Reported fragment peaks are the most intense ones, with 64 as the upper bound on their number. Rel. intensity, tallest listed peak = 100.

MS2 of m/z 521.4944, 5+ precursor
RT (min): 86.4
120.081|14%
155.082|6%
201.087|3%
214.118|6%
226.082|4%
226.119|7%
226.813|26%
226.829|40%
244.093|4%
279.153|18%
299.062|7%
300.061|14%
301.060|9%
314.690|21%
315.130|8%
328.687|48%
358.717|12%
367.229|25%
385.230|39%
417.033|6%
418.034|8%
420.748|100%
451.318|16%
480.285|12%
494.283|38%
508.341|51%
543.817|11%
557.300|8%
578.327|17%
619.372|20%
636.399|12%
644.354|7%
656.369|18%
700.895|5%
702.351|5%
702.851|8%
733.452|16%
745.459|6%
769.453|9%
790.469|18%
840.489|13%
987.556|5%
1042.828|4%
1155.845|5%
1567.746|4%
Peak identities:
- 451.32: y1
- 508.34: y2
- 636.40: y3
- 733.45: y4
- 367.23: y4^2+
- 790.47: y5
- 557.30: b2
- 279.15: b2^2+
- 656.37: b3
- 328.69: b3^2+
- 769.45: b4
- 385.23: b4^2+
- 840.49: b5
- 420.75: b5^2+
- 987.56: b6
- 494.28: b6^2+
- 543.82: b7^2+
- 644.35: b9^2+
- 700.90: b10^2+
- 619.37: y3-NH3
- 358.72: y4-NH3^2+
- 578.33: b8-H2O^2+
- 155.08: int. GP
- 201.09: int. AE
- 214.12: int. NV
- 226.08: int. EN-H2O
- 226.12: int. PQ
- 244.09: int. EN
- 315.13: int. AEN
- 120.08: immonium F
Candidates, best first:
1) [TMTpro]-HDVIAFVSNLAENVGPQGK[TMTpro] - 0.99
PTMs: a TMTpro tag on the N-terminus and a TMTpro tag on K19 | Error: -0.3 ppm | Matched intensity: 76% | Bond coverage: 13 of 18 | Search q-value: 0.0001 | Protein's organism: Bdellovibrio bacteriovorus

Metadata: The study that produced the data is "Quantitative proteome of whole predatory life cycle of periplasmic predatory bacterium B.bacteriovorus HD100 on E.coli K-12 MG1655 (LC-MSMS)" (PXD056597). The origin of the sample is Bdellovibrio bacteriovorus HD100. Experimental condition: strain: HD100 and K-12 MG1655; material: cell pellet; genotype: wild type; medium: Ca/HEPES buffer. Enzyme: trypsin. Spectra were acquired on Orbitrap Fusion Lumos.